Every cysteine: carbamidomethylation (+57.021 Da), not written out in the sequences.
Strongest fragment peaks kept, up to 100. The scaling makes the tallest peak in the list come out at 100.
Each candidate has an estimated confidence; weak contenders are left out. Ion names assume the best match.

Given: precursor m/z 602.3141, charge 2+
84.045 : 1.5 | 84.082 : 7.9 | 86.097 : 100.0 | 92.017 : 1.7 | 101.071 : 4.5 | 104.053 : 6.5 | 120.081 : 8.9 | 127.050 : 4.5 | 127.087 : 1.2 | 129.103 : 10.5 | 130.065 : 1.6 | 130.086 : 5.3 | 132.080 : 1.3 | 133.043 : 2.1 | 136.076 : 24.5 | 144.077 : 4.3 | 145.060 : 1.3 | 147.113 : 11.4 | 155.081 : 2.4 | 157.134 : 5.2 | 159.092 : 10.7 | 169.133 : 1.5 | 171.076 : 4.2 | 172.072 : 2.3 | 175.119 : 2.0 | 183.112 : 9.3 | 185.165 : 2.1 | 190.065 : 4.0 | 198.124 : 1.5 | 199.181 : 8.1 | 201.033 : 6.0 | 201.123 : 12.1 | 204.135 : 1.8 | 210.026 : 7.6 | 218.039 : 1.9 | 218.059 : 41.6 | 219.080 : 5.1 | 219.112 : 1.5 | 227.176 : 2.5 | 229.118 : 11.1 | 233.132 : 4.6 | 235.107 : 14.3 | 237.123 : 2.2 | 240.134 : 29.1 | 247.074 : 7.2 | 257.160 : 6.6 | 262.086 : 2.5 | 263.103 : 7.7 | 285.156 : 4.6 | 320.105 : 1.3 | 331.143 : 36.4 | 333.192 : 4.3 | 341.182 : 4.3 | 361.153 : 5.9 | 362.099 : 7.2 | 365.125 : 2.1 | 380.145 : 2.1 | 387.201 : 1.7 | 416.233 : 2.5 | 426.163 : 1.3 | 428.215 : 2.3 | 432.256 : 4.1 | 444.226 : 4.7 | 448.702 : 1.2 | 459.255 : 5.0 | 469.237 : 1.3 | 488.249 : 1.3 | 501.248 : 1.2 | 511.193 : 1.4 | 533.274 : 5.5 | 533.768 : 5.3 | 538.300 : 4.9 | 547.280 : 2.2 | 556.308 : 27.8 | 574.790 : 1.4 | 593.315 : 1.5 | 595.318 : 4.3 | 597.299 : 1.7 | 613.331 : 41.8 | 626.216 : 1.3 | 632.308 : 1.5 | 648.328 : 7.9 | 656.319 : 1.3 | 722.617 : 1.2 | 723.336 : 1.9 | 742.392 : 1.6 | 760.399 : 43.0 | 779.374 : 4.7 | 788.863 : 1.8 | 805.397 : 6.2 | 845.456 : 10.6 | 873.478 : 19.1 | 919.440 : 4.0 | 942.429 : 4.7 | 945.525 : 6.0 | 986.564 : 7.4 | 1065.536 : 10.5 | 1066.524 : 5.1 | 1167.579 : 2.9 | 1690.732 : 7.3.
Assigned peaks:
  147.113 y1
  204.135 y2
  459.255 y5
  556.308 y6
  613.331 y7
  760.399 y8
  873.478 y9
  986.564 y10
  218.059 b2
  331.143 b3
  444.226 b4
  129.103 y1-H2O
  130.086 y1-NH3
  538.300 y6-H2O
  595.318 y7-H2O
  742.392 y8-H2O
  190.065 a2
  416.233 a4
  593.315 prec-H2O^2
  127.087 internal GP-CO
  155.081 internal GP
  199.181 internal LL-CO
  227.176 internal LL
  84.082 K-NH3 immonium
  86.097 L/I immonium
  120.081 F immonium
  133.043 C(cam) immonium
Rank 1: GCLLFGPPGTGK
Reliability: 99%
PTMs: only the fixed ones
Chemical formula: C54H86N14O15S
Theoretical neutral mass: 1202.6118 Da
Share of listed intensity explained: 54%
Backbone bonds with an ion: 8 of 11
From protein: AAA+ ATPase domain-containing protein (NEMVEDRAFT_v1g215693, A7SQ60)
Organism: Nematostella vectensis

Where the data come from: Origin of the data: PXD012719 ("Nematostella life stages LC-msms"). Sample origin: Nematostella vectensis. The digest was prepared with trypsin. Mass spectrometer: Q Exactive. Multiply charged fragments may be listed at their singly charged m/z, since the data were charge-deconvoluted.